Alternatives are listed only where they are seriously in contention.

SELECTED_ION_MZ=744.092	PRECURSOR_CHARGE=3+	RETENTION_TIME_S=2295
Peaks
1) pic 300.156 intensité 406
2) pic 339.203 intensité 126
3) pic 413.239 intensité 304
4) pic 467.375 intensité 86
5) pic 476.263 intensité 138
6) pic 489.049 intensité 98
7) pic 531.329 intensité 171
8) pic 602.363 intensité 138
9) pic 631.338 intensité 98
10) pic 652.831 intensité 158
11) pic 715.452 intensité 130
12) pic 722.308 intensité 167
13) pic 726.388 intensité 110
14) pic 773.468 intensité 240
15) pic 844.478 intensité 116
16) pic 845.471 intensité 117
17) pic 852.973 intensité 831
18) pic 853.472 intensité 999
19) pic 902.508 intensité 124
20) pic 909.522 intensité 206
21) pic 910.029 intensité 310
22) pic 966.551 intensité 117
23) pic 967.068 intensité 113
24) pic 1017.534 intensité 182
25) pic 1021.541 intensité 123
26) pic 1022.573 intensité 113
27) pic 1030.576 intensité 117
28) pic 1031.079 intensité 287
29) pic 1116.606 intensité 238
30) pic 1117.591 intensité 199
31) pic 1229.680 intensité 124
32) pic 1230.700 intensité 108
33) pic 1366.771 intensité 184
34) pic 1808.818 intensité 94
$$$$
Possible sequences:
1. AVELLPIQHIVDEPFLIQR 99%
Mods: none
Theoretical neutral mass: 2229.2521 Da
Share of listed intensity explained: 61%
Backbone bonds with an ion: 9 of 18
Protein: Glycogen debranching enzyme GlgX (glgX, Q1DC37)
Position in protein: 208-226
Protein's organism: Myxococcus xanthus
Ions assigned:
b3 300.16
internal PIQ 339.20
b4 413.24
internal PIQH 476.26
y6 773.47
y14^2 852.97
y14^2 iso1 853.47
y7 902.51
y15^2 909.52
y15^2 iso1 910.03
y8 1017.53
y17^2 1030.58
y9 1116.61
y10 1229.68

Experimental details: Biological source: Myxococcus xanthus DK 1622. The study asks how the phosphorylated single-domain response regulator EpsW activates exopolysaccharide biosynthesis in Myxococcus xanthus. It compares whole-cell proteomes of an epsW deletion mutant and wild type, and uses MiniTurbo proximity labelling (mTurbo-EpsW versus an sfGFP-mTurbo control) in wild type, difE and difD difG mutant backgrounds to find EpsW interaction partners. Sample details: strain: DK1622 background; material: cells. Enzyme used for proteolysis: trypsin. The peptide ions were fragmented by HCD; the mass spectrometer was Orbitrap Exploris 480.